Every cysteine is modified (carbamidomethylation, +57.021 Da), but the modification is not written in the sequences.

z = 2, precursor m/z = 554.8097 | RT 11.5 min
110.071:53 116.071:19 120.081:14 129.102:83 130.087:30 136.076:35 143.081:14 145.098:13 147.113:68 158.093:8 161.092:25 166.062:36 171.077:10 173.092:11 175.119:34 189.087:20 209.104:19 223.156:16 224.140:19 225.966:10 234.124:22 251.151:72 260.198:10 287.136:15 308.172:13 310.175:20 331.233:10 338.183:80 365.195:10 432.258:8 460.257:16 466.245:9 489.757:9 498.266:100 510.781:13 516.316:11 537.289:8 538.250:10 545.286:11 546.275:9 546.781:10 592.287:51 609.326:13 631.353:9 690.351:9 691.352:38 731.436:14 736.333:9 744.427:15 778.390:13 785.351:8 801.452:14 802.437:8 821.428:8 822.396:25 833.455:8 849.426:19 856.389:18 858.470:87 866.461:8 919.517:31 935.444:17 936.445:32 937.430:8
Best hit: IHNIDANALK - almost certain
Modifications: none
Elemental formula: C48H81N15O15
Calculated mass: 1107.6037 Da
Mass error: +1.1 ppm
Backbone bonds with an ion: 8 of 9
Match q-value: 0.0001
Observed mass: 1107.605 Da
Peak labels:
110.071:53(immonium H) 116.071:19(none) 120.081:14(none) 129.102:83(y1-H2O) 130.087:30(y1-NH3) 136.076:35(none) 143.081:14(none) 145.098:13(none) 147.113:68(y1) 158.093:8(none) 161.092:25(none) 166.062:36(none) 171.077:10(none) 173.092:11(none) 175.119:34(none) 189.087:20(none) 209.104:19(none) 223.156:16(a2) 224.140:19(none) 225.966:10(none) 234.124:22(none) 251.151:72(b2) 260.198:10(y2) 287.136:15(none) 308.172:13(none) 310.175:20(none) 331.233:10(y3) 338.183:80(none) 365.195:10(b3) 432.258:8(none) 460.257:16(none) 466.245:9(none) 489.757:9(y9-NH3^2) 498.266:100(y9^2) 510.781:13(none) 516.316:11(y5) 537.289:8(none) 538.250:10(none) 545.286:11(none) 546.275:9(none) 546.781:10(none) 592.287:51(none) 609.326:13(none) 631.353:9(y6) 690.351:9(none) 691.352:38(none) 731.436:14(none) 736.333:9(none) 744.427:15(y7) 778.390:13(b7) 785.351:8(none) 801.452:14(none) 802.437:8(none) 821.428:8(a8) 822.396:25(none) 833.455:8(none) 849.426:19(b8) 856.389:18(none) 858.470:87(y8) 866.461:8(none) 919.517:31(none) 935.444:17(none) 936.445:32(none) 937.430:8(none)
Probable second peptide in the scan: ATNMVCSAVR, charge 2, m/z 554.76; its peaks: 173.092 (b2); 175.119 (y1); 287.136 (b3); 432.258 (y4); 592.287 (y5); 822.396 (y7); 936.445 (y8)

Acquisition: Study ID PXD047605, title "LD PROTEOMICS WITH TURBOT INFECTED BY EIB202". Origin (species): Scophthalmus maximus. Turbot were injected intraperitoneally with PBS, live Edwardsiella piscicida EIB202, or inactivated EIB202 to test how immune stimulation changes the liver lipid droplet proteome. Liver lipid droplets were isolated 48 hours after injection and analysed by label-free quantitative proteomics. Conditions of this sample: material: liver lipid droplets; time: 48 hours post-injection; treatment: PBS injection (control). Proteolysis was carried out with trypsin. MS/MS on Q Exactive HF, fragmentation by HCD.